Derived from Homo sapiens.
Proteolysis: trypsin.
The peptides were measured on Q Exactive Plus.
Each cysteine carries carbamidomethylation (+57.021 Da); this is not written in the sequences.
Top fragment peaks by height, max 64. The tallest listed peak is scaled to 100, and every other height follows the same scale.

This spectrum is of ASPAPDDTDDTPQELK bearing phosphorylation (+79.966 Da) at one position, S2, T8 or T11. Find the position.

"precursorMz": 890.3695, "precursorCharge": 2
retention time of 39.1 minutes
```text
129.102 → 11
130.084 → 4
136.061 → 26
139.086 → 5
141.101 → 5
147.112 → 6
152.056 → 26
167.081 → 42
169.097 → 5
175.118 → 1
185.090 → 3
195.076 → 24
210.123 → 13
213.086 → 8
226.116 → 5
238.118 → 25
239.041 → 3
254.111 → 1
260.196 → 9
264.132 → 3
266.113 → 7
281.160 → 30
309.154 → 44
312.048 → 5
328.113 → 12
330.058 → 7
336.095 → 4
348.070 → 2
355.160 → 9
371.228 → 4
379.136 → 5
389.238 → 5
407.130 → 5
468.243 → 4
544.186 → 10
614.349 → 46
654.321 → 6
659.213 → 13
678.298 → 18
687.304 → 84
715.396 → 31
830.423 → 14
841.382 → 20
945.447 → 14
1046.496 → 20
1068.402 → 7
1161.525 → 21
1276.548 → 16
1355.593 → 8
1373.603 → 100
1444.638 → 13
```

Localization to S2 is in line with y12(2+) at 687.304, y10 at 1161.525 and y12 at 1373.603; localization to T8 is not. Placement on S2 fits y12(2+) at 687.304, y6 at 715.396 and y12 at 1373.603; placement on T11 does not. The modification resides on S2; written in full, AS(ph)PAPDDTDDTPQELK.

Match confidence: firm, 99%
Peak identities: {"147.11": "y1", "260.20": "y2", "389.24": "y3", "614.35": "y5", "715.40": "y6", "830.42": "y7", "945.45": "y8", "1046.50": "y9", "1161.53": "y10", "1276.55": "y11", "1373.60": "y12", "687.30": "y12(2+)", "1444.64": "y13", "239.04": "b2", "336.10": "b3", "407.13": "b4", "129.10": "y1-H2O", "130.08": "y1-NH3", "371.23": "y3-H2O", "1355.59": "y12-H2O", "678.30": "y12-H2O(2+)", "238.12": "b3-H3PO4", "309.15": "b4-H3PO4", "1068.40": "b11-H3PO4", "379.14": "a4", "841.38": "p-H3PO4(2+)", "141.10": "PA-CO internal", "169.10": "PA internal", "185.09": "PD-CO internal", "213.09": "PD internal", "226.12": "PQ internal", "328.11": "PDD internal", "355.16": "PQE internal", "468.24": "PQEL internal", "544.19": "PDDTD internal", "659.21": "PDDTDD internal"}